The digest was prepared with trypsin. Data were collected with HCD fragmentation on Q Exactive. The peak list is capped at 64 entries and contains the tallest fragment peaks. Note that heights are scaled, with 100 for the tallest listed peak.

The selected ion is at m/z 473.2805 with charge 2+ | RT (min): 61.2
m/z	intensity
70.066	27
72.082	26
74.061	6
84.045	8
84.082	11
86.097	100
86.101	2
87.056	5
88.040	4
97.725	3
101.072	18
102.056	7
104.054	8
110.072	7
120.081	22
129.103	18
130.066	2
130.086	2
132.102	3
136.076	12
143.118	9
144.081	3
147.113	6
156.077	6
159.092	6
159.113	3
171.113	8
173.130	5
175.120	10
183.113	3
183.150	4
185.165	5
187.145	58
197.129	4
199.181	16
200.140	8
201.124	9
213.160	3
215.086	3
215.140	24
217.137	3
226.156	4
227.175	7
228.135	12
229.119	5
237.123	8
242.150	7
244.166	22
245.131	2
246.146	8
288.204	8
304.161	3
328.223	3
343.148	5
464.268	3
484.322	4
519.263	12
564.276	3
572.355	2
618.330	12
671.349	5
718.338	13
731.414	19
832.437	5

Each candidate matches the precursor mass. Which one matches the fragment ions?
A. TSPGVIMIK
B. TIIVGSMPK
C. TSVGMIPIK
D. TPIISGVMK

B
Ion matches (b and y): 1 for A, 7 for B, 1 for C and 1 for D.

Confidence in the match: 0.99
Fragment ions: 147.113 -> y_1+ | 244.166 -> y_2+ | 519.263 -> y_5+ | 618.330 -> y_6+ | 731.414 -> y_7+ | 215.140 -> b_2+ | 328.223 -> b_3+ | 129.103 -> y_1-H2O+ | 130.086 -> y_1-NH3+ | 226.156 -> y_2-H2O+ | 197.129 -> b_2-H2O+ | 74.061 -> a_1+ | 187.145 -> a_2+ | 464.268 -> p-H2O++ | 185.165 -> int IV-CO | 199.181 -> int II-CO | 213.160 -> int IV | 227.175 -> int II | 70.066 -> imm. P | 72.082 -> imm. V | 84.082 -> imm. K-NH3 | 86.097 -> imm. L/I | 104.054 -> imm. M